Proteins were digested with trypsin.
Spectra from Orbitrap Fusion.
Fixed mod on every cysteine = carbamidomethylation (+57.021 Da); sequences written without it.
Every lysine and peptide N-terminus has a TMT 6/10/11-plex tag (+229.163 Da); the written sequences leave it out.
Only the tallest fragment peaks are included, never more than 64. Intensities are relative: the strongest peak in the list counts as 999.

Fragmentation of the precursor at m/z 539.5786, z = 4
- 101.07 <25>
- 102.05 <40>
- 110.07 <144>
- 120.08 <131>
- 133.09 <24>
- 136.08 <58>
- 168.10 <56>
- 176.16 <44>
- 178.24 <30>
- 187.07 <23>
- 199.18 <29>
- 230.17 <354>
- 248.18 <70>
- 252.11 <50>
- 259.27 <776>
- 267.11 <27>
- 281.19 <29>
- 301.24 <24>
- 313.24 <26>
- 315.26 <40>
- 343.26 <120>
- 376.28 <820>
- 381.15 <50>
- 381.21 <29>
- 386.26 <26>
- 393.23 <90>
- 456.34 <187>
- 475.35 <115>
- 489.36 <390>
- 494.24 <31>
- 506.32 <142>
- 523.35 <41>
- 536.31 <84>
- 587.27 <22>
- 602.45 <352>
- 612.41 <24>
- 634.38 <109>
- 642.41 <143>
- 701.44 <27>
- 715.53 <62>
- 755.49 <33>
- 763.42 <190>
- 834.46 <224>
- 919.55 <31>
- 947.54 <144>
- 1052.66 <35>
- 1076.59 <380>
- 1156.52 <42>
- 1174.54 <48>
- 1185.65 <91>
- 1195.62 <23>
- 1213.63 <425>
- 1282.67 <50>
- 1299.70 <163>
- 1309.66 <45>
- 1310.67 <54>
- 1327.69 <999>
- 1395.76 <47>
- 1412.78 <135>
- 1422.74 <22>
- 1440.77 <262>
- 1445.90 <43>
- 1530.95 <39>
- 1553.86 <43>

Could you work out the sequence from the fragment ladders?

The precursor ion (m/z 539.5786, charge 4+) has a neutral mass of 2154.285 Da.

y series, C-terminal residue first, counted from water plus a proton (19.018):
y1 376.28: +357.26 = K(+229.16)
y2 489.36: +113.08 = L/I
y3 602.45: +113.09 = L/I
y4 715.53: +113.08 = L/I
Remaining mass between the last y ion and MH+: 1439.76 = a stretch of undetermined residues

b series, read from the N-terminus, beginning at a proton (1.007):
b1 393.23: +392.22 = Y with the terminal +229.16
b2 506.32: +113.09 = L/I
b3 634.38: +128.06 = Q
b4 763.42: +129.04 = E
b5 834.46: +71.04 = A
b6 947.54: +113.08 = L/I
b7 1076.59: +129.05 = E
b9 1327.69: +251.10 = a gap, perhaps H + N
b10 1440.77: +113.08 = L/I
b11 1553.86: +113.09 = L/I
Gap between the last b ion and the whole peptide (MH+, less water): 583.42 = a stretch of undetermined residues

Together the steps give YLQEALE(251.10 Da)LLLLK, with each open stretch written as its mass. Read L as L or I.

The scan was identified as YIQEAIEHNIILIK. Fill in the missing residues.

HN accounts for the 251.10 gap (calc. 251.102).
The peptide's calculated mass is 2154.282 Da.

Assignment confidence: almost certain, 99%
Fragment annotation: {"imm(Q)": 101.07, "imm(E)": 102.05, "imm(H)": 110.07, "imm(Y)": 136.08, "whole tag": 230.17, "internal-HN": 252.11, "internal-EH": 267.11, "y1": 376.28, "internal-EHN": 381.15, "b1": 393.23, "y2": 489.36, "internal-IEHN": 494.24, "b2": 506.32, "y3": 602.45, "b3": 634.38, "y4": 715.53, "b4": 763.42, "b5": 834.46, "a6": 919.55, "b6": 947.54, "b7": 1076.59, "a9": 1299.70, "b9-NH3": 1310.67, "b9": 1327.69, "a10": 1412.78, "b10": 1440.77, "b11": 1553.86}